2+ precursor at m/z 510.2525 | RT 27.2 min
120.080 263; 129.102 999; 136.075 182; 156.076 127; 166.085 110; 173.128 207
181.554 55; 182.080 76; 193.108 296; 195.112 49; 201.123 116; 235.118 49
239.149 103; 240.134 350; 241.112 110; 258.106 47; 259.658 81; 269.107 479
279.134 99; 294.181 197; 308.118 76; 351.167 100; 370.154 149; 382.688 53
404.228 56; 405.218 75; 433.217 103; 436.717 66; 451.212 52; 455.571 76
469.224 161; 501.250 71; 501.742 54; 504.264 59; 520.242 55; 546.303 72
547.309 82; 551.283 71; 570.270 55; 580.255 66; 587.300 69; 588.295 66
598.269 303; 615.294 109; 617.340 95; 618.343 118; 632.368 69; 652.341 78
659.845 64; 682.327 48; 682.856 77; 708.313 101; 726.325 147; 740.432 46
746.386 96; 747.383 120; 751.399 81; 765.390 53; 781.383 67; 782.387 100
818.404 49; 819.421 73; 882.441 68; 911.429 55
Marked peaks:
  166.09 y1
  294.18 y2
  551.28 y4
  751.40 y6
  882.44 y7
  269.11 b2
  370.15 b3
  469.22 b4
  235.12 b4++
  598.27 b5
  726.33 b6
  404.23 y3-H2O
  405.22 y3-NH3
  451.21 b4-H2O
  580.26 b5-H2O
  708.31 b6-H2O
  241.11 a2
  570.27 a5
  501.25 prec-H2O++
  501.74 prec-NH3++
  120.08 imm F
Plausible peptides:
1. HMTVEQKF	99%
PTMs: none
Monoisotopic mass: 1018.4906 Da
Precursor mass error: -0.2 ppm
Bond coverage: 7 of 7
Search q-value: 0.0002
Protein's organism: Homo sapiens
Measured neutral mass: 1018.490 Da
Probable second peptide in the scan: FRELAEEKREGY [z=3] - y1 182.08, b3 433.22, b4 546.30, b5 617.34, y5 652.34, b6 746.39, y6 781.38

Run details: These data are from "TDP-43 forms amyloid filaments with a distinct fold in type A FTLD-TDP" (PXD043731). Species: Homo sapiens. The peptides result from digestion with chymotrypsin. Instrument: Orbitrap Eclipse, HCD.